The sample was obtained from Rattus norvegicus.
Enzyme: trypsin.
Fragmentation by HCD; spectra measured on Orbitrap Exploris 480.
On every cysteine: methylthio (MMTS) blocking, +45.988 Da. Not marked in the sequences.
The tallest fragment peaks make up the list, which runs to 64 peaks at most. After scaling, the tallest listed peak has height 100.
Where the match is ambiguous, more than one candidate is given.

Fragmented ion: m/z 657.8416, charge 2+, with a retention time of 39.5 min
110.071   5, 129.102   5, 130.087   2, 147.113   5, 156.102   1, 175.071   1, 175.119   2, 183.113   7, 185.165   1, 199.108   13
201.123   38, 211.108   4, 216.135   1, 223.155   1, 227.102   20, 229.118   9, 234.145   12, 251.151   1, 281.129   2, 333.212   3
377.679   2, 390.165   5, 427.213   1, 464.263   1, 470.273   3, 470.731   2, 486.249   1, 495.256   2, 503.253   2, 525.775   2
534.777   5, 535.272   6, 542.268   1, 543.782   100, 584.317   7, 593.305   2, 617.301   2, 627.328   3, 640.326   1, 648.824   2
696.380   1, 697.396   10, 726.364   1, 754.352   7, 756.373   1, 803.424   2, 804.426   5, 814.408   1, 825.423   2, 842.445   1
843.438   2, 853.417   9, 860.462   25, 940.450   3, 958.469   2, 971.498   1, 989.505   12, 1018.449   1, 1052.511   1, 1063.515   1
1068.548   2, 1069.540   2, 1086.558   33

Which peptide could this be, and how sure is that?
EVPEYLNHVSK
Confidence in the match: 99%

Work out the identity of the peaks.
y1 (147.113); y2 (234.145); y3 (333.212); y4 (470.273); y5 (584.317); y6 (697.396); y7 (860.462); y8 (989.505); y8++ (495.256); y9 (1086.558); y9++ (543.782); b2 (229.118); y1-H2O (129.102); y1-NH3 (130.087); y2-H2O (216.135); y7-H2O (842.445); y7-NH3 (843.438); y8-H2O (971.498); y8-H2O++ (486.249); y9-H2O (1068.548); y9-NH3 (1069.540); y9-H2O++ (534.777); y9-NH3++ (535.272); b2-H2O (211.108); b9-H2O (1063.515); a2 (201.123); internal PE-CO (199.108); internal PE (227.102); internal PEY (390.165); internal LNHV (464.263); internal PEYL (503.253); internal PEYLNH (754.352); Imm-H (110.071)

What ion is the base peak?
Ion y9++ is the peak at m/z 543.782: the last 9 residues (PEYLNHVSK), charge 2+.